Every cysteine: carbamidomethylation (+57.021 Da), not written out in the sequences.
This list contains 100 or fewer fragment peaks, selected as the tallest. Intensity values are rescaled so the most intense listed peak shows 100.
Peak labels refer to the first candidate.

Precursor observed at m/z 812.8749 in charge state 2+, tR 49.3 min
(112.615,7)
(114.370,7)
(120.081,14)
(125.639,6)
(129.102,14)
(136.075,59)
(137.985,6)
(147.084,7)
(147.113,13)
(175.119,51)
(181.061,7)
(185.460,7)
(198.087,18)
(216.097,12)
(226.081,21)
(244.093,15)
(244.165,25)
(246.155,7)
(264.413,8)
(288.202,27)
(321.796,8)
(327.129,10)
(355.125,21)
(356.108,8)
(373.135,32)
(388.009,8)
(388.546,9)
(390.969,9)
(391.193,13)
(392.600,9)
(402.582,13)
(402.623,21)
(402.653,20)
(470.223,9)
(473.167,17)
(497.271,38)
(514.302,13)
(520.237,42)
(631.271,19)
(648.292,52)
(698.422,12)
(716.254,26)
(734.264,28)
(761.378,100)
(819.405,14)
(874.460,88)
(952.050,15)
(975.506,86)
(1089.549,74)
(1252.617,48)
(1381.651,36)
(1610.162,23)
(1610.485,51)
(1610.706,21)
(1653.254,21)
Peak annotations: y6 (761.378), y7 (874.460), y8 (975.506), y9 (1089.549), immonium Y (136.075), y5 (648.292), y1 (175.119), y10 (1252.617), y4 (520.237), y11 (1381.651), b3 (373.135), b6-17 (734.264), b2-18 (226.081), b3-18 (355.125), y5-17 (631.271), b2 (244.093), y3 (391.193), a2 (216.097), b3-17 (356.108)
Proposed sequence: QDEYNTLLQESER - firm
Elemental formula: C67H105N19O28
Explained intensity: 60%
Bonds covered: 10 of 12
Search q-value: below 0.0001
From protein: dynamin GTPase (G4V9Q0)
Residues: 646-658

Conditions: Origin (species): Schistosoma mansoni. Conditions of this sample: material: esophageal fragment of adult worm; time: adult, 45 days after mouse infection. Digestion: trypsin. MS used: Q Exactive HF.